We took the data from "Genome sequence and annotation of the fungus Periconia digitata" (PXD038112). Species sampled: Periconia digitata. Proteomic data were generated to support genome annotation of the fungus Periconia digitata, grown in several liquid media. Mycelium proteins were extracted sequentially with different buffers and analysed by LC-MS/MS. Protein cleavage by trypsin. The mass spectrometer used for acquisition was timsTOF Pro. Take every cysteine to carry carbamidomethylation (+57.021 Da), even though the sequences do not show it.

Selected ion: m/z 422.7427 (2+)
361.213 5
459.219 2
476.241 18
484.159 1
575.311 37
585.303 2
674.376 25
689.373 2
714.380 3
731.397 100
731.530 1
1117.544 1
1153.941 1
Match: IGVVDSVR 99%
Formula: C36H65N11O12
Calculated monoisotopic mass: 843.4814 Da
Precursor error: -12.5 ppm
Share of listed intensity explained: 94%
Bond coverage: 5 of 7
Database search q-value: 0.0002
Stretches of unproven order: S6-R8
Ion assignments: 361.213 y3, 459.219 y4-NH3, 476.241 y4, 575.311 y5, 674.376 y6, 731.397 y7